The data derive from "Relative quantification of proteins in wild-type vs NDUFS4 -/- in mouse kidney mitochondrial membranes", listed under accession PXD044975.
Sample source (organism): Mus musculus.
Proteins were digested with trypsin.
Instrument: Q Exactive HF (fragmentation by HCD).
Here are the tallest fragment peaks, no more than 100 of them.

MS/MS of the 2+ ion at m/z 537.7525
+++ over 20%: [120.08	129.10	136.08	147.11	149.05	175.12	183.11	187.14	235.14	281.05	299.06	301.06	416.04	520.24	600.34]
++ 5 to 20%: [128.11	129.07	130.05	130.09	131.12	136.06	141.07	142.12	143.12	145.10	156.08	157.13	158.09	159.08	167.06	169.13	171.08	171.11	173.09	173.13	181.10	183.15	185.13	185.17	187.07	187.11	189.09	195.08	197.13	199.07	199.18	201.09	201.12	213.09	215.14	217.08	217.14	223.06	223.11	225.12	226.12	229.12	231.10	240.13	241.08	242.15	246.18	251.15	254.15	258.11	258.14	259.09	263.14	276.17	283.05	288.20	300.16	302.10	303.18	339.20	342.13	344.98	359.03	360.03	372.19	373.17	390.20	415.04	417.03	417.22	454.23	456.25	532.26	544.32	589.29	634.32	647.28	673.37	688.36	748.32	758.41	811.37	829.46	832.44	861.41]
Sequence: EETDPLQDK
How sure: 0.90
Modifications: none
Error: +2.6 ppm
Explained intensity: 17%
Cleavages seen: 4 of 8
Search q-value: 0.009
Protein match: Protein FAM210A (Fam210a, Q8BGY7)
Protein positions: 111-119
Neutral mass: 1073.490 Da
Order not fixed by the main ion series: T3-D4, P5-L6, Q7-D8
Assigned peaks: 129.10 y1-H2O, 130.09 y1-NH3, 147.11 y1, 231.10 a2, 241.08 b2-H2O, 259.09 b2, 342.13 b3-H2O, 372.19 y3-H2O, 373.17 y3-NH3, 390.20 y3, 600.34 y5